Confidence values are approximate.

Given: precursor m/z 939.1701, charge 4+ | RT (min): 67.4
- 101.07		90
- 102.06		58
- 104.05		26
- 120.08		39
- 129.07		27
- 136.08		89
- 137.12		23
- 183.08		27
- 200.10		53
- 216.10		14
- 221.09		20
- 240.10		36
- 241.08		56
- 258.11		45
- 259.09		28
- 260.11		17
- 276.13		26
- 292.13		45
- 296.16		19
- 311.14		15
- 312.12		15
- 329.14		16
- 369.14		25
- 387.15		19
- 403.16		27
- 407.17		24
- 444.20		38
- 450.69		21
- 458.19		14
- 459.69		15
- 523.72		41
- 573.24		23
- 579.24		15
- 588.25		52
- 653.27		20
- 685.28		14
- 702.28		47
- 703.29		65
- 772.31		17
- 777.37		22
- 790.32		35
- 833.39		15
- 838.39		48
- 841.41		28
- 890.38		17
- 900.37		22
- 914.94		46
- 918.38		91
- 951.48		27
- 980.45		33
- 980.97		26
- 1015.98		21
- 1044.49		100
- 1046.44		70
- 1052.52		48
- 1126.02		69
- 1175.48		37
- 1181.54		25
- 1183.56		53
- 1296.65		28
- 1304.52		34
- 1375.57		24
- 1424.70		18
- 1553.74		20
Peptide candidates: {"ER[+10.0083]YEDSQQEEAQYGAMFQEQLMTLK[+8.0142]EEC[+57.0215]EK[+8.0142]": 0.99}
PTMs: a heavy SILAC label on R2, a heavy SILAC label on K25, carbamidomethylation on C28 and a heavy SILAC label on K30
Elemental formula: C138[13C]18H239N33[15N]8O59S3
Error: +0.6 ppm
Share of listed intensity explained: 90%
Cleavages seen: 24 of 29
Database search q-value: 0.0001
Species: Homo sapiens
Neutral mass: 3752.651 Da
Residues whose order the peaks leave open: E1-R2, Y3-D5, C28-K30
Matched peaks: imm(Q) at 101.07 | a1 at 102.06 | imm(M) at 104.05 | imm(F) at 120.08 | int. GA at 129.07 | imm(Y) at 136.08 | y1-H2O at 137.12 | int. AQ at 200.10 | int. SQ at 216.10 | int. YG at 221.09 | int. QE-H2O at 240.10 | int. EE-H2O at 241.08 | int. QE at 258.11 | int. EE at 259.09 | int. GAM at 260.11 | int. FQ at 276.13 | int. QY at 292.13 | b2 at 296.16 | int. EAQ-H2O at 311.14 | int. EAQ at 329.14 | b6-NH3^2 at 387.15 | int. MFQ at 407.17 | y3 at 444.20 | b7-H2O^2 at 450.69 | int. QEEA at 458.19 | b7^2 at 459.69 | b8^2 at 523.72 | y4 at 573.24 | b9-H2O^2 at 579.24 | b5-H2O at 685.28 | y5 at 702.28 | b5 at 703.29 | b6-H2O at 772.31 | y12^2 at 777.37 | b6 at 790.32 | y6 at 838.39 | y13^2 at 841.41 | b7-H2O at 900.37 | y14^2 at 914.94 | b7 at 918.38 | y7 at 951.48 | y15^2 at 980.45 | y16^2 at 1015.98 | y17^2 at 1044.49 | b8 at 1046.44 | y8 at 1052.52 | y18^2 at 1126.02 | b9 at 1175.48 | y19-NH3^2 at 1181.54 | y9 at 1183.56 | y10 at 1296.65 | b10 at 1304.52 | b11 at 1375.57 | y11 at 1424.70 | y12 at 1553.74

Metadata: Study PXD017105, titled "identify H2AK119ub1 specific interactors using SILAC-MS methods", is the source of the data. organism=Homo sapiens. Sample conditions: strain: HEK293T; material: nuclear extract pull-down; extract: mononucleosome pull-down, in-gel digest; bait: H2AK119ub1 mononucleosome and unmodified H2A mononucleosome mixed. The protease here was trypsin. Run on Q Exactive, fragmented with HCD.